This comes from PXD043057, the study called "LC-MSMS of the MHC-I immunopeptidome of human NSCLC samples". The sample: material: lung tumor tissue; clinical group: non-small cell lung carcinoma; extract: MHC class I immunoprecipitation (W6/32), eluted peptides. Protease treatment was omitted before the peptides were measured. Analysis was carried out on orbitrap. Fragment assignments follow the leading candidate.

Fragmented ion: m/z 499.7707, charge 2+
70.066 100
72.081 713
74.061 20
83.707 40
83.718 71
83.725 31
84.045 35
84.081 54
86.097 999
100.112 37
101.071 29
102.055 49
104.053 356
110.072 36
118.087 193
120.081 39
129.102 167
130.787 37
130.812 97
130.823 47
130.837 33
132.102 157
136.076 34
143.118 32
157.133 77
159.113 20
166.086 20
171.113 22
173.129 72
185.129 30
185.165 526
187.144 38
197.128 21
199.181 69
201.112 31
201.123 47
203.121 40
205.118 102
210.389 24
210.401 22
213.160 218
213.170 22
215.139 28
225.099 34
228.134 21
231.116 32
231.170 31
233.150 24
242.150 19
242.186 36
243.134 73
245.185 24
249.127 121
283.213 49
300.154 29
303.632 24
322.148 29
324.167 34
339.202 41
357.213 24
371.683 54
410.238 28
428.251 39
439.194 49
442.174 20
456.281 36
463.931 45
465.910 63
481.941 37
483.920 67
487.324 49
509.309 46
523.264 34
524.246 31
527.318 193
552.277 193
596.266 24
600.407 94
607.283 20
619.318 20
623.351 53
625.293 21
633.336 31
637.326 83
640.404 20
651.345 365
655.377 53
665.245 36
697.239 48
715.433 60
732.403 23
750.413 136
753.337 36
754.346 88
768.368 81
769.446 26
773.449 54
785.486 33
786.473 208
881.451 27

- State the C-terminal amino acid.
  V = valine.

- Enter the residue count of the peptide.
  A total of 9 residues.

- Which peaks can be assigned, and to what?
  * 118.09 = y(1)+
* 249.13 = y(2)+
* 225.10 = b(2)+
* 324.17 = b(3)+
* 439.19 = b(4)+
* 552.28 = b(5)+
* 651.35 = b(6)+
* 750.41 = b(7)+
* 881.45 = b(8)+
* 231.12 = y(2)-H2O+
* 633.34 = b(6)-H2O+
* 732.40 = b(7)-H2O+
* 623.35 = a(6)+
* 72.08 = V immonium
* 86.10 = L/I immonium
* 104.05 = M immonium
* 110.07 = H immonium

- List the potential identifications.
  1. SHVDLVVMV	near certain
Probably mixed in: VLADLKVQL, 2+, precursor 499.82. Ions: y(1)+ 132.10, b(2)+ 213.16, y(4)+ 487.32, y(5)+ 600.41, b(6)+ 640.40, y(6)+ 715.43, y(7)+ 786.47